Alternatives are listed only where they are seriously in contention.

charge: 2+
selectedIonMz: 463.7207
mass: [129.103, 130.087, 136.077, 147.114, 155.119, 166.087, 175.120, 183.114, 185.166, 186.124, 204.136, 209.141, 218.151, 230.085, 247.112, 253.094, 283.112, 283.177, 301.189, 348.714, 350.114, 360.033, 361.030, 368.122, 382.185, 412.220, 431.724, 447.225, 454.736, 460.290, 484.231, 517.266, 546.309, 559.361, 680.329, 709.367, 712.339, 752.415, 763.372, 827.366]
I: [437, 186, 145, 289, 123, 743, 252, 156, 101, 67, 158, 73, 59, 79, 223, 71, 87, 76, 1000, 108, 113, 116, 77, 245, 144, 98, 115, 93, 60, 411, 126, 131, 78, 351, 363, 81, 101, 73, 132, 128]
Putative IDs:
- VM[+15.9949]YSEPGK [99%]
Modified residues: oxidation on M2
Monoisotopic mass: 925.4215 Da
Error: +5.7 ppm
Matched intensity: 52%
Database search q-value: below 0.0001
Observed mass: 925.427 Da
Peaks accounted for:
301.19  y_3
129.10  y_1-H2O
680.33  y_6
147.11  y_1
247.11  b_2
130.09  y_1-NH3
204.14  y_2
183.11  b_2-CH4SO
136.08  imm(Y)
382.19  a_3
763.37  y_7-CH4SO
517.27  y_5
827.37  y_7
431.72  prec-CH4SO^2+
412.22  y_4-H2O
283.18  y_3-H2O
186.12  y_2-H2O

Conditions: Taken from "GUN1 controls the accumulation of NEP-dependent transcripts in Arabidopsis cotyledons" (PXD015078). Sample species: Arabidopsis thaliana. The sample: strain: Col-0; genotype: wild type; material: seedlings (cotyledons); treatment: lincomycin; time: 6 days after sowing; extract: soluble protein fraction. Digestion of the proteins employed trypsin. MS used: Q Exactive.